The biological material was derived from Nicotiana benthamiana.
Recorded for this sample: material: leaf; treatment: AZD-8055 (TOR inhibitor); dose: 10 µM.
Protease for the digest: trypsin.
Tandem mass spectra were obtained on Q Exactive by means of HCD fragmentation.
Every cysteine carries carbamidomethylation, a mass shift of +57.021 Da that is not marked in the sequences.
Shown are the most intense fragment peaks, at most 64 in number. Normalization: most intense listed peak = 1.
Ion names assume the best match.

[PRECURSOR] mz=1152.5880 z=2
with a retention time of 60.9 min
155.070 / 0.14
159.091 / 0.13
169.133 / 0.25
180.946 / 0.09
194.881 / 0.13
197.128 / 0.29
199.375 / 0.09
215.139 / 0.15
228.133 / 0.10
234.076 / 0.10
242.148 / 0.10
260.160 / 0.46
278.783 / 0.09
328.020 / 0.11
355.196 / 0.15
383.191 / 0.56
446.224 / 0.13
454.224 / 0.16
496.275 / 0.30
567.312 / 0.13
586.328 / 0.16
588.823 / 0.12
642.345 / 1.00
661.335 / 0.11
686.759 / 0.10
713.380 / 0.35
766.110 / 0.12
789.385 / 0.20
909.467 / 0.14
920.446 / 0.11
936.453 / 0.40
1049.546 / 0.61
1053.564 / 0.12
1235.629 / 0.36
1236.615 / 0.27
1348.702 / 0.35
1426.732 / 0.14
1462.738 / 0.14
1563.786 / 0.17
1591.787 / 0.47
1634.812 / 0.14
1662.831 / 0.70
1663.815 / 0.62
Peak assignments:
mz,ion
642.345,y6+
1662.831,b13+
1049.546,b8+
383.191,internal PVGE
1591.787,b12+
260.160,y2+
936.453,b7+
1235.629,b9+
1348.702,b10+
713.380,y7+
496.275,internal PVGEL
197.128,internal PV
169.133,internal PV-CO
789.385,b6+
1563.786,a12+
1634.812,y14-H2O+
1462.738,b11+
159.091,imm. W
446.224,y4+
228.133,internal LN
242.148,y2-H2O+
Sequence: LYDFIHFLWLNEAPVGELQ, confident, 99%
PTMs: none
Elemental formula: C112H158N24O29
Calculated mass: 2303.1627 Da
Share of listed intensity explained: 68%
Order taken from the database: L1-H6, P14-V15, G16-E17, L18-Q19